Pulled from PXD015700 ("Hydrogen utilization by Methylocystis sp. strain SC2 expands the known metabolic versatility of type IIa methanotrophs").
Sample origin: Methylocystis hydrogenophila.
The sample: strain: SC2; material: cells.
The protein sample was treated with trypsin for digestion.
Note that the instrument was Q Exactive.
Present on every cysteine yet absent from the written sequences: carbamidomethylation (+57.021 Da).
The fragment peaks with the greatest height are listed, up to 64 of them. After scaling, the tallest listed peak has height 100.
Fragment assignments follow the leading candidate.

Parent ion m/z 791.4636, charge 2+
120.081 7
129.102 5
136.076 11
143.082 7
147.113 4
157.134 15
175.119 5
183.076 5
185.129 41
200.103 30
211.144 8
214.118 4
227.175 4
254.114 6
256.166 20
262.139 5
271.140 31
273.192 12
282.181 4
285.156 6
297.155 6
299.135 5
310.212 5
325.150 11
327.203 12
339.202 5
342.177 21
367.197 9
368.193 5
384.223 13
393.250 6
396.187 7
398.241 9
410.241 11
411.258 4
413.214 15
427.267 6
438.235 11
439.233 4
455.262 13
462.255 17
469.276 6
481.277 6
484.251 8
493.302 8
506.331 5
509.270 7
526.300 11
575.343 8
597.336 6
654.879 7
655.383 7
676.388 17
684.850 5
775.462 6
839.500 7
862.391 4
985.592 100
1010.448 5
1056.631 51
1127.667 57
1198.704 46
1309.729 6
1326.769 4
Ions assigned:
129.10 y1-H2O
143.08 internal-AA
147.11 y1
157.13 a2
185.13 b2
200.10 internal-AQ
211.14 internal-PL
214.12 internal-AAA
256.17 b3
262.14 y2
271.14 internal-AAQ
282.18 internal-APL
310.21 internal-PLV
342.18 internal-AAQA
367.20 b4-NH3
384.22 b4
411.26 internal-PLVT
427.27 a5
438.24 b5-NH3
455.26 b5
462.26 y4
493.30 y9++
509.27 b6-NH3
526.30 b6
575.34 y5
597.34 b7
654.88 y13-H2O++
655.38 y13-H2O++ M+1
676.39 y6
775.46 y7
985.59 y9
1056.63 y10
1127.67 y11
1198.70 y12
1309.73 y13-NH3
1326.77 y13
Proposed peptide: LAAQAAAPLVTISLDK
ID confidence: 99%
Other possibilities: none close
Chemical formula: C71H124N18O22
Explained intensity: 76%
Protein match: Chaperone protein HtpG (htpG, A0A3G8M6X8)
Protein positions: 72-87
Order not shown by the fragments: L1-A2, P8-L9, S13-L14